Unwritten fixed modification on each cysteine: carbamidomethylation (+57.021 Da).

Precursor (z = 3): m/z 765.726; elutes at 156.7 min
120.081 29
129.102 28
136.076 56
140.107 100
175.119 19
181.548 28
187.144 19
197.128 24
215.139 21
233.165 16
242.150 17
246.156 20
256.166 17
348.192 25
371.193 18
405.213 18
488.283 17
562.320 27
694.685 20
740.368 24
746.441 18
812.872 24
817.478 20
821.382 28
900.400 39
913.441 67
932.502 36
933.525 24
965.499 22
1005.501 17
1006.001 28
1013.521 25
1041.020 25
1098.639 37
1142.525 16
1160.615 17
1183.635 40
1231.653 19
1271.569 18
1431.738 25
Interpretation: LTAK(prop)K(prop)QELEEICHDLEAR
Assignment confidence: highly likely
Other contenders: none
Elemental formula: C98H163N27O34S | Theoretical neutral mass: 2294.1576 Da | Matched intensity: 39% | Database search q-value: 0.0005 | Protein match: Myosin-9 (MYH9, P35579) | Location: 906-923 | Species: Homo sapiens
Identified fragments:
175.12: y1
187.14: a2
197.13: b2-H2O
215.14: b2
246.16: y2
371.19: internal QEL
488.28: y4
740.37: y6
812.87: y13-NH3(2+)
821.38: y13(2+)
900.40: y7
913.44: y14(2+)
1005.50: y15(2+)
1006.00: y15(2+) iso1
1041.02: y16(2+)
1142.53: y9
1271.57: y10

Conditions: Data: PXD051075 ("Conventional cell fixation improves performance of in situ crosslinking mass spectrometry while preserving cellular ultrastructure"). Species listed for the study: Escherichia coli and Homo sapiens. Experimental condition: strain: A549; material: cells; treatment: 4% formaldehyde fixation; dose: 1 mM labeling reagent; time: 30 min labeling; medium: Ham's F-12K with 10% FBS. Proteolytic enzyme: trypsin. Spectra were acquired by HCD fragmentation; the instrument was Orbitrap Eclipse.